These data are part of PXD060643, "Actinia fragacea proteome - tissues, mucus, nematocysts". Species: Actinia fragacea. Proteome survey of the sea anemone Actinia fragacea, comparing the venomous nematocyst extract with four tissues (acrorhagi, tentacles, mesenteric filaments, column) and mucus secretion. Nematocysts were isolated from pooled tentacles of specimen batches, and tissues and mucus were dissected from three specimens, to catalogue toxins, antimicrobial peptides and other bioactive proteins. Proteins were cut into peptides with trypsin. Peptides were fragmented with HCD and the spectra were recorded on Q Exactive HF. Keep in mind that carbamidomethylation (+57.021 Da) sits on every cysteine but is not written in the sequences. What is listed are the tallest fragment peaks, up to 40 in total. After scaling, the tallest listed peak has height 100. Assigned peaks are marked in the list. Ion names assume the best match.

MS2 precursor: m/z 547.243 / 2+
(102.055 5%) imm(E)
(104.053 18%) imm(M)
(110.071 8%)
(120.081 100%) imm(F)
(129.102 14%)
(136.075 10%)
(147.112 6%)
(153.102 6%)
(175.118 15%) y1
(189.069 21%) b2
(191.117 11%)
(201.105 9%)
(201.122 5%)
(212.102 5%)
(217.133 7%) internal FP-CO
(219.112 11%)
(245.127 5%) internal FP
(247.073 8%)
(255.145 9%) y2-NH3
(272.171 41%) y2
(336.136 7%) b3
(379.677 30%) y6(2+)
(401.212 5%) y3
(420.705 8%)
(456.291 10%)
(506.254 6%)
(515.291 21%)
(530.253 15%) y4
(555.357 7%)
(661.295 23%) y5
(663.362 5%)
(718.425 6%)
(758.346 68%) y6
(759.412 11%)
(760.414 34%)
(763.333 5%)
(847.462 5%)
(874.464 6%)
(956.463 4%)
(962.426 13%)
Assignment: MGFPMEEPR
Confidence in the match: 0.99
PTMs: none
Explained intensity: 61%
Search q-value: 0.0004